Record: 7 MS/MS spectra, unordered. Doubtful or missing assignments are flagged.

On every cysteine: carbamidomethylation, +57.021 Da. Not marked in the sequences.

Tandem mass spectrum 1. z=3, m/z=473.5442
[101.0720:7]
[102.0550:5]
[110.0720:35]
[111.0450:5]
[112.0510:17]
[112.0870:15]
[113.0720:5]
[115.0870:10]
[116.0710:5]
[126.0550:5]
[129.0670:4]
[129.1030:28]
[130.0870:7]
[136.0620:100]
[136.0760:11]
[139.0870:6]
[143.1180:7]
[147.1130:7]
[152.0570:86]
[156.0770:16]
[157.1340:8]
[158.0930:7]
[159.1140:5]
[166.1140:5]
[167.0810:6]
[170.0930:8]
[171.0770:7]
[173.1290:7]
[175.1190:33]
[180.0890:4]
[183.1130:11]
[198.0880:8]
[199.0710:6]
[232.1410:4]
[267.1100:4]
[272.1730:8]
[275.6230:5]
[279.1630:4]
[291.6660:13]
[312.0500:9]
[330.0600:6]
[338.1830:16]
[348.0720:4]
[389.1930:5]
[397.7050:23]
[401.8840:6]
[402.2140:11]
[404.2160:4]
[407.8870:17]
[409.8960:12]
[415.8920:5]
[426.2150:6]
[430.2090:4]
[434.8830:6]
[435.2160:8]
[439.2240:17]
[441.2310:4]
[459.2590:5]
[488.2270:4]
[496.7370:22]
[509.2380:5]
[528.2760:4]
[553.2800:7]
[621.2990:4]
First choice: QSLDT[Phospho]PDRGHGR, 0.99
Modified residues: phosphorylation on T5 | Order taken from the database: Q1-T5, P6-D7, R8-H10
Annotation: 175.1190 y1 +R | 232.1410 y2 +G | 291.6660 y5(2+) +RGH | 397.7050 y7(2+) +PD | 158.0930 y1-NH3 | 389.1930 y7-NH3(2+) | 439.2240 y8-H3PO4(2+) | 496.7370 y9-H3PO4(2+) | 553.2800 y10-H3PO4(2+) | 198.0880 b2-H2O | 199.0710 b2-NH3 | 101.0720 a1 | 110.0720 immonium H | 112.0870 immonium R-NH3

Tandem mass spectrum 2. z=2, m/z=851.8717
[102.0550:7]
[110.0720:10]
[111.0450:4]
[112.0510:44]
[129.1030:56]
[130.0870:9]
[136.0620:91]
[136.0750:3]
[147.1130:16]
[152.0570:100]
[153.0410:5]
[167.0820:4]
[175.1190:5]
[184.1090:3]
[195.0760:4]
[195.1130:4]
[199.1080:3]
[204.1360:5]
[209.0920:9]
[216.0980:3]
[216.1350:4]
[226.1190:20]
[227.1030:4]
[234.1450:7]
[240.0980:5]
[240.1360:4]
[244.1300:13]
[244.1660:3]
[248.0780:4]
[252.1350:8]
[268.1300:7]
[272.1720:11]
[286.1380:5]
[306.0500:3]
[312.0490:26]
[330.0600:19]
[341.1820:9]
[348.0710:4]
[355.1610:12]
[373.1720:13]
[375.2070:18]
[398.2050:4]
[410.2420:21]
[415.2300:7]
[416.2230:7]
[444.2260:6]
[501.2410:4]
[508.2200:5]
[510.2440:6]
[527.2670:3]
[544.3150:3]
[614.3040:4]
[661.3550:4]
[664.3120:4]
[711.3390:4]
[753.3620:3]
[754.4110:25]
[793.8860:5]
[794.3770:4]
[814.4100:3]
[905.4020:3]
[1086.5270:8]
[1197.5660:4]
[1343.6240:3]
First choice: DKEQGSQSLSTS[Phospho]PMK, 0.60 or DKEQGSQS[Phospho]LSTSPMK, 0.10 or DKEQGSQSLS[Phospho]TSPMK, 0.10
Too few site-determining ions to place the modification firmly.
Annotation, taking the likeliest candidate: 147.1130 y1 +K | 375.2070 y3 +PM | 244.1300 b2 +DK | 373.1720 b3 +E | 129.1030 y1-H2O | 130.0870 y1-NH3 | 444.2260 y4-H3PO4 | 226.1190 b2-H2O | 227.1030 b2-NH3 | 355.1610 b3-H2O | 664.3120 b13-H3PO4(2+) | 216.1350 a2 | 102.0550 immonium E

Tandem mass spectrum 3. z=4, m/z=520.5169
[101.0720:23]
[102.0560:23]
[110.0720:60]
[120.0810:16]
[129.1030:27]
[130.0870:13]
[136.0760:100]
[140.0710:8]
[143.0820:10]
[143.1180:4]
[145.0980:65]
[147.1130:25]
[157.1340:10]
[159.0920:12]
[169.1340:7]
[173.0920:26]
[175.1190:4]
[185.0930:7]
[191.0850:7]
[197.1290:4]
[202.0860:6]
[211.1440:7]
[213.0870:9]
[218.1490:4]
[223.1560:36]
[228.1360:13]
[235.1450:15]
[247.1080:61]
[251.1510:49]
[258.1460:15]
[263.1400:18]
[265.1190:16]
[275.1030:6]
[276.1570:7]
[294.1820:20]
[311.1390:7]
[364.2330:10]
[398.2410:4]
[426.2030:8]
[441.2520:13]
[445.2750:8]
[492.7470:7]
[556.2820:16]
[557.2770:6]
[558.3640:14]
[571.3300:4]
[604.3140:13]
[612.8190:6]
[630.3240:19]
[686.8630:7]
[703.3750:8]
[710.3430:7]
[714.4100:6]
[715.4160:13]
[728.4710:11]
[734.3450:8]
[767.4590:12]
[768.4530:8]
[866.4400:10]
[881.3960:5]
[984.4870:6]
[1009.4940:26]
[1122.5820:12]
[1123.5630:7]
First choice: EYETALIHLGELYRDEK, 0.90
Modified residues: none | Order taken from the database: E1-L6, G10-L12, Y13-D15
Annotation: 147.1130 y1 +K | 276.1570 y2 +E | 710.3430 y5 +YRD | 1009.4940 y8 +GEL | 1122.5820 y9 +L | 630.3240 y10(2+) +H | 686.8630 y11(2+) +I | 129.1030 y1-H2O | 130.0870 y1-NH3 | 258.1460 y2-H2O | 275.1030 b2-H2O | 102.0560 a1 | 265.1190 a2 | 364.2330 int LIH | 110.0720 immonium H | 136.0760 immonium Y

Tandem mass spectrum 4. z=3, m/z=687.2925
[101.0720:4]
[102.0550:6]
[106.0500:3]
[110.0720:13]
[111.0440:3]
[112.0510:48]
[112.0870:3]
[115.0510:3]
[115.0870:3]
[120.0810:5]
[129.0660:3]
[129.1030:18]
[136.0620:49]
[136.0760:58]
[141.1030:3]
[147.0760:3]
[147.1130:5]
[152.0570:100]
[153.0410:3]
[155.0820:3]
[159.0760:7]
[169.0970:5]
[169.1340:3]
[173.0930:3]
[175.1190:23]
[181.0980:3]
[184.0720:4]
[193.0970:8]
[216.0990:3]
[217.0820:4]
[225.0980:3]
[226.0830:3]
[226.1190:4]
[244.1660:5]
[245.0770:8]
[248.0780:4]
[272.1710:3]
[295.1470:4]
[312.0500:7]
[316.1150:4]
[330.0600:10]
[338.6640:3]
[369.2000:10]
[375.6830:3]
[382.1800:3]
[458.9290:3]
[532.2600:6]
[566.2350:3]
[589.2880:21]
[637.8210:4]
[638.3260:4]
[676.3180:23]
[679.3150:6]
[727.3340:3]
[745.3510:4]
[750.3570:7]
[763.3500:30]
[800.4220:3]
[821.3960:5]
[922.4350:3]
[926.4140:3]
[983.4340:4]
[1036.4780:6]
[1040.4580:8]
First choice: GGSSAS[Phospho]HLAATGGYSSGYGHR, 0.35 or GGS[Phospho]SASHLAATGGYSSGYGHR, 0.35 or GGSS[Phospho]ASHLAATGGYSSGYGHR, 0.25
Too few site-determining ions to place the modification firmly.
Annotation, taking the likeliest candidate: 175.1190 y1 +R | 369.2000 y3 +GH | 532.2600 y4 +Y | 589.2880 y5 +G | 295.1470 y5(2+) | 676.3180 y6 +S | 338.6640 y6(2+) | 763.3500 y7 +S | 382.1800 y7(2+) | 926.4140 y8 +Y | 983.4340 y9 +G | 1040.4580 y10 +G | 115.0510 b2 +GG | 184.0720 b3-H2O | 566.2350 b7-H3PO4 | 679.3150 b8-H3PO4 | 750.3570 b9-H3PO4 | 375.6830 b9-H3PO4(2+) | 821.3960 b10-H3PO4 | 922.4350 b11-H3PO4 | 1036.4780 b13-H3PO4 | 155.0820 int AT-H2O | 159.0760 int SA | 173.0930 int AT | 216.0990 int TGG | 110.0720 immonium H | 112.0870 immonium R-NH3 | 136.0760 immonium Y

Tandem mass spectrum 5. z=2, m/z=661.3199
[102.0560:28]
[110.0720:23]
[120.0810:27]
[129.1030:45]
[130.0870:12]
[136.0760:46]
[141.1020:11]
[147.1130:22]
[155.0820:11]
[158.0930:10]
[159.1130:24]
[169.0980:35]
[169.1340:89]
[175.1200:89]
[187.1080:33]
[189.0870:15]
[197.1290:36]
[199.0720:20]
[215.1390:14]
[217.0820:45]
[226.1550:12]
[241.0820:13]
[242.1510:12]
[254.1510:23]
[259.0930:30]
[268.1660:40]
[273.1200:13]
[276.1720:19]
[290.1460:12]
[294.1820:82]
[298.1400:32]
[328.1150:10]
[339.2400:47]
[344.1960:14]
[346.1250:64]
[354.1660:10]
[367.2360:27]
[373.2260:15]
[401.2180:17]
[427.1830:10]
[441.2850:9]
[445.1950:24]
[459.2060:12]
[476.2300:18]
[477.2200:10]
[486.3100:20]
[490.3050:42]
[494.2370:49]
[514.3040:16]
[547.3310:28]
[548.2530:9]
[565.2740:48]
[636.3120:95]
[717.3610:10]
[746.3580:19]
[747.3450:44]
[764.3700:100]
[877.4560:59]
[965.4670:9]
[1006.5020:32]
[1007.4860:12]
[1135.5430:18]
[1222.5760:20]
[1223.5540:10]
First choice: VSEEIQAAGFDR, 0.99
Modified residues: none | Order taken from the database: G9-F10
Annotation: 175.1200 y1 +R | 290.1460 y2 +D | 494.2370 y4 +GF | 565.2740 y5 +A | 636.3120 y6 +A | 764.3700 y7 +Q | 877.4560 y8 +I | 1006.5020 y9 +E | 1135.5430 y10 +E | 1222.5760 y11 +S | 187.1080 b2 +VS | 445.1950 b4 +EE | 158.0930 y1-NH3 | 273.1200 y2-NH3 | 476.2300 y4-H2O | 548.2530 y5-NH3 | 746.3580 y7-H2O | 747.3450 y7-NH3 | 169.0980 b2-H2O | 298.1400 b3-H2O | 427.1830 b4-H2O | 159.1130 a2 | 189.0870 int SE-CO | 199.0720 int SE-H2O | 217.0820 int SE | 241.0820 int EE-H2O | 242.1510 int IQ | 259.0930 int EE | 328.1150 int SEE-H2O | 346.1250 int SEE | 102.0560 immonium E | 120.0810 immonium F

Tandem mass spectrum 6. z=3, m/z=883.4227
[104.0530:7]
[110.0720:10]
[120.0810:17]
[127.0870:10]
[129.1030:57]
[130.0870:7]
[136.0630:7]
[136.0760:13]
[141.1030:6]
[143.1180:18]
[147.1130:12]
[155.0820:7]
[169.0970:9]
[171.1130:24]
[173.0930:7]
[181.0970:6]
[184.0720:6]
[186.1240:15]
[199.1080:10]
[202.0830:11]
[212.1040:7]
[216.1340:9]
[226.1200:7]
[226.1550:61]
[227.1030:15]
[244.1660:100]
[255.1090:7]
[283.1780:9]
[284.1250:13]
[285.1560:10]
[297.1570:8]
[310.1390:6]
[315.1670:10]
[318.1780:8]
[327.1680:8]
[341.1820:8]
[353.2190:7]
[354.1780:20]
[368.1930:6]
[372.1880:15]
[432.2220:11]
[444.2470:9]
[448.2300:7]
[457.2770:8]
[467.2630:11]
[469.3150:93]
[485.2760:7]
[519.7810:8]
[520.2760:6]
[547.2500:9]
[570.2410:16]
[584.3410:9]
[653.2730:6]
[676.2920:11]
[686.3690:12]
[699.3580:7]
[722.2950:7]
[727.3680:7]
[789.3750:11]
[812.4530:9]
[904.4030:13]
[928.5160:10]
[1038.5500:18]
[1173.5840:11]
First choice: VANSIVSKEPADMST[Phospho]PELDDPKPK, 0.70 or VANSIVSKEPADMS[Phospho]TPELDDPKPK, 0.25
Too few site-determining ions to place the modification firmly.
Annotation, taking the likeliest candidate: 147.1130 y1 +K | 244.1660 y2 +P | 469.3150 y4 +PK | 812.4530 y7 +LDD | 1038.5500 y9 +PE | 519.7810 y9(2+) | 171.1130 b2 +VA | 285.1560 b3 +N | 372.1880 b4 +S | 485.2760 b5 +I | 584.3410 b6 +V | 928.5160 b9 +SKE | 129.1030 y1-H2O | 130.0870 y1-NH3 | 226.1550 y2-H2O | 341.1820 y6-H2O(2+) | 354.1780 b4-H2O | 467.2630 b5-H2O | 143.1180 a2 | 457.2770 a5 | 141.1030 int PA-CO | 169.0970 int PA | 184.0720 int NS-H2O | 199.1080 int EP-CO | 202.0830 int NS | 216.1340 int SK | 227.1030 int EP | 284.1250 int PAD | 297.1570 int NSI-H2O | 315.1670 int NSI | 444.2470 int VSKE | 570.2410 int PELDD | 104.0530 immonium M

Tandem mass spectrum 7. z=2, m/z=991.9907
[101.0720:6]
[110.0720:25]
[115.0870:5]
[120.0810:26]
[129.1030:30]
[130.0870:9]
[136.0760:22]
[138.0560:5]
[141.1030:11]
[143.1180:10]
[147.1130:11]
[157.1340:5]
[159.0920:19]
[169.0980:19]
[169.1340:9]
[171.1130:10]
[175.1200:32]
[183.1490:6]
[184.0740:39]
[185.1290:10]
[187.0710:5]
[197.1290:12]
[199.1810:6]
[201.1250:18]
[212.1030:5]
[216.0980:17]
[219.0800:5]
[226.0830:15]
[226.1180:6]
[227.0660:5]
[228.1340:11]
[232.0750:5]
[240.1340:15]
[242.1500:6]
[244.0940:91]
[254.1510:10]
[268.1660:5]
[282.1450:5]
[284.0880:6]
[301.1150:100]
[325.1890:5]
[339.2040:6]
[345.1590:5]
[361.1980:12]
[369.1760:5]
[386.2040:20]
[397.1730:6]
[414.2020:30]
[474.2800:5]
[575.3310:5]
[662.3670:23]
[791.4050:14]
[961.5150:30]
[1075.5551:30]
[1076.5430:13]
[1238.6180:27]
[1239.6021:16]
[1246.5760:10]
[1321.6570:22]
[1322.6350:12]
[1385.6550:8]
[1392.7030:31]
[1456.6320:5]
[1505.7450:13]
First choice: NEGLLAM[Oxidation]YNGLESTLWR, 0.99
Modified residues: oxidation on M7 | Order taken from the database: N1-E2, L5-A6, G10-L11
Annotation: 175.1200 y1 +R | 361.1980 y2 +W | 474.2800 y3 +L | 575.3310 y4 +T | 662.3670 y5 +S | 791.4050 y6 +E | 961.5150 y8 +GL | 1075.5551 y9 +N | 1238.6180 y10 +Y | 1385.6550 y11 +M[Oxidation] | 244.0940 b2 +NE | 301.1150 b3 +G | 414.2020 b4 +L | 1321.6570 y11-CH4SO | 1392.7030 y12-CH4SO | 226.0830 b2-H2O | 227.0660 b2-NH3 | 284.0880 b3-NH3 | 397.1730 b4-NH3 | 216.0980 a2 | 386.2040 a4 | 143.1180 int GL-CO | 157.1340 int LA-CO | 171.1130 int GL | 185.1290 int LA | 187.0710 int EG | 219.0800 int AM[Oxidation] | 136.0760 immonium Y | 159.0920 immonium W

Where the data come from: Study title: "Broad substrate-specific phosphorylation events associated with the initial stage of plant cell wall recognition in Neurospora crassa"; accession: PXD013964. Sample from Neurospora crassa. Digest: trypsin. The experiment used Q Exactive as its mass spectrometer.